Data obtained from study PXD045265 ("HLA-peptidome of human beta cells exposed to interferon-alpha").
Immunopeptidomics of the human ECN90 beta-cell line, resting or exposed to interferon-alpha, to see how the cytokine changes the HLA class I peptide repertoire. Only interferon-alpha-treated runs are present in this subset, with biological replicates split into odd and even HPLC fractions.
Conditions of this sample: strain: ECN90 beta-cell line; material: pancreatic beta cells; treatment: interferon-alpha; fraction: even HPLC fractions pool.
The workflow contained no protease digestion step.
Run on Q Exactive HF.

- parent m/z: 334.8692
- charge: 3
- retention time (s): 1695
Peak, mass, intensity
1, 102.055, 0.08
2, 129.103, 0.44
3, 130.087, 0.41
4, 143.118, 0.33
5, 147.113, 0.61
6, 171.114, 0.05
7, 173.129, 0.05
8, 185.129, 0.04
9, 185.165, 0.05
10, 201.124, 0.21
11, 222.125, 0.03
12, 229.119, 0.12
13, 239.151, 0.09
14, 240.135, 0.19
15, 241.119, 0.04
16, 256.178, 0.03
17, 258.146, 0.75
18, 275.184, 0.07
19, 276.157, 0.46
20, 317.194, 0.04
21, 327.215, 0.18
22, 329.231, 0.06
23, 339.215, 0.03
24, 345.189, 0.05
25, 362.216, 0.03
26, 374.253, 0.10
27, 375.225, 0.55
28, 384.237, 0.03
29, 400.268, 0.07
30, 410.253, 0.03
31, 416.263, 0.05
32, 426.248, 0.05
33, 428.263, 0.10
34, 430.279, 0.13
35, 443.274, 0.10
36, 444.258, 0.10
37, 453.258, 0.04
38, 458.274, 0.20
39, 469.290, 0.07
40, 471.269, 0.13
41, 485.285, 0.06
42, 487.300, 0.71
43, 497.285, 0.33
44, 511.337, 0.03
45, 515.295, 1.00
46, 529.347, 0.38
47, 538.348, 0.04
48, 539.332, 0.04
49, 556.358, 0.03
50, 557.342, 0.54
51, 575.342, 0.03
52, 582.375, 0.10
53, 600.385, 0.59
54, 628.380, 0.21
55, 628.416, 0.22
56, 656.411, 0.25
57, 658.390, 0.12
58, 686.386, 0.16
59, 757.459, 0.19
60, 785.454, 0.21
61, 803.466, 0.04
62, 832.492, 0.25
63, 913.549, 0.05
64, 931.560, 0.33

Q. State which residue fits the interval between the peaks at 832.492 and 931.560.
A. The distance between the peaks is 99.068, which fits the residue mass of valine (V), 99.068.

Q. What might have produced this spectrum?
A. AVRTSIVEK
Certainty: 99%

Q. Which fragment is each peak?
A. 102.055 is E immonium, 129.103 is y1-H2O, 130.087 is y1-NH3, 143.118 is a2, 147.113 is y1, 171.114 is b2, 173.129 is SI-CO internal, 201.124 is SI internal, 229.119 is VE internal, 256.178 is VR internal, 258.146 is y2-H2O, 276.157 is y2, 327.215 is b3, 345.189 is RTS internal, 375.225 is y3, 400.268 is a4, 410.253 is b4-H2O, 428.263 is b4, 444.258 is VRTS internal, 458.274 is RTSI internal, 487.300 is a5, 497.285 is b5-H2O, 515.295 is b5, 575.342 is y5, 600.385 is a6, 628.380 is b6, 832.492 is y7, 913.549 is y8-H2O, 931.560 is y8

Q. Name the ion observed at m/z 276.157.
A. The annotation at m/z 276.157 is y2, which stands for the last 2 residues (EK), charge 1+.

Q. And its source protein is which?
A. Queuine tRNA-ribosyltransferase catalytic subunit 1 (QTRT1, Q9BXR0), residues 359 to 367.